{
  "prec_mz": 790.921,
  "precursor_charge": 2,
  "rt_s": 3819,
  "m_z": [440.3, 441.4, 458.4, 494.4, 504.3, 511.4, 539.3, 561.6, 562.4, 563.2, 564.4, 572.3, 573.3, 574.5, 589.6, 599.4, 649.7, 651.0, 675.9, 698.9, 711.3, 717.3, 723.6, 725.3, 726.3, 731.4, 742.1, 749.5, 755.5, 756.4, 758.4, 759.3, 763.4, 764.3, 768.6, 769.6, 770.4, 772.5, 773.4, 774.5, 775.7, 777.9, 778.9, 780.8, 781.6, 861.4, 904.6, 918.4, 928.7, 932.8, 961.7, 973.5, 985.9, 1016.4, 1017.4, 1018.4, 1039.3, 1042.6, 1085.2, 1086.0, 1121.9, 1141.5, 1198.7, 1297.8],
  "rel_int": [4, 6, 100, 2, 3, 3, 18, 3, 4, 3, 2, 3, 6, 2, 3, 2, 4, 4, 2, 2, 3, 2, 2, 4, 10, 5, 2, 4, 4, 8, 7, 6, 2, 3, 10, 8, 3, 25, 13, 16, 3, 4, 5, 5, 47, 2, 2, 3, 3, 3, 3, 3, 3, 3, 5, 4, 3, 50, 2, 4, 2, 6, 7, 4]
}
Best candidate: AIVVGVPYDYDITR [0.95]
Elemental formula: C73H113N17O22
Theoretical neutral mass: 1579.8246 Da
Share of listed intensity explained: 19%
Backbone bonds with an ion: 5 of 13
Fragment assignments: b5 = 440.3, y4 = 504.3, a6 = 511.4, b6 = 539.3, y8 = 1042.6, y9 = 1141.5, y10 = 1198.7, y11 = 1297.8

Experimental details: The biological material was derived from Bacteroides thetaiotaomicron. Proteolysis was carried out with trypsin. Note that the data were acquired on LTQ Orbitrap Classic with CID fragmentation. Fragment m/z values are accurate only to about 0.5.